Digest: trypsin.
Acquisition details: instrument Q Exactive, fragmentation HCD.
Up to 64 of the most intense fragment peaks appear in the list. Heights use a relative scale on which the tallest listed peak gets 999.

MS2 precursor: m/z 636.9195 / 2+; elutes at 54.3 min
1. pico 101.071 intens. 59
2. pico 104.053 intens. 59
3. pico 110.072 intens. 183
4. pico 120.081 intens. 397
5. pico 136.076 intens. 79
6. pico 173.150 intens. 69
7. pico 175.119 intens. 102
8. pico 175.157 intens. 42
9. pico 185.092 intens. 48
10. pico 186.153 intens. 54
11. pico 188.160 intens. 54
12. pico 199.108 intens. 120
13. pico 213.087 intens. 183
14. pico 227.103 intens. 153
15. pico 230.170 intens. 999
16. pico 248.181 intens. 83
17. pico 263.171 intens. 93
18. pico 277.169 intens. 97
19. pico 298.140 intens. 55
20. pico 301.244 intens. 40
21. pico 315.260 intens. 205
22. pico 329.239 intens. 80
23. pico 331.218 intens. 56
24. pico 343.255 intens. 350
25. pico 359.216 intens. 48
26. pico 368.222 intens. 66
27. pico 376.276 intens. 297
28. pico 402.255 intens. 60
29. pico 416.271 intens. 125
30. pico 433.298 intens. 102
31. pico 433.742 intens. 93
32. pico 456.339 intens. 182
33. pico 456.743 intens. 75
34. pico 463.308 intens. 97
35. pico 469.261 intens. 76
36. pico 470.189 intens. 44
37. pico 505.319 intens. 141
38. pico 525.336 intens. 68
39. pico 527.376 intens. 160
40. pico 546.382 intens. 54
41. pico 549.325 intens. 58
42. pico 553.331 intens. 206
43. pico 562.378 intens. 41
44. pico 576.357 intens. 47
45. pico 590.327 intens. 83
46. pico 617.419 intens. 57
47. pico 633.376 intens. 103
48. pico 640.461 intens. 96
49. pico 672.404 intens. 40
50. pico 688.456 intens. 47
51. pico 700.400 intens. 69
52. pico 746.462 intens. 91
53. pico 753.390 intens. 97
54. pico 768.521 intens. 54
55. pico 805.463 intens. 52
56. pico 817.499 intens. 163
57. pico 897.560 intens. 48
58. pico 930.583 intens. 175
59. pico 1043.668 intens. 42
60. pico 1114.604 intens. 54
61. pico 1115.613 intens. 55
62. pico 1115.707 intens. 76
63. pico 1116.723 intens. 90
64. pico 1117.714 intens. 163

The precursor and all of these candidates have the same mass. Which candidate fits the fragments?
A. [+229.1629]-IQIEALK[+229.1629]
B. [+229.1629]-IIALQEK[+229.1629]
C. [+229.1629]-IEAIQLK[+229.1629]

B
b and y ions with a match: 4 for A, 12 for B and 5 for C.

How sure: 95%
Peak labels:
376.276: y1 +K[+229.1629]
505.319: y2 +E
633.376: y3 +Q
746.462: y4 +L
817.499: y5 +A
930.583: y6 +I
343.255: b1 +[+229.1629]-I
456.339: b2 +I
527.376: b3 +A
640.461: b4 +L
768.521: b5 +Q
897.560: b6 +E
315.260: a1
101.071: immonium Q
230.170: cleaved tag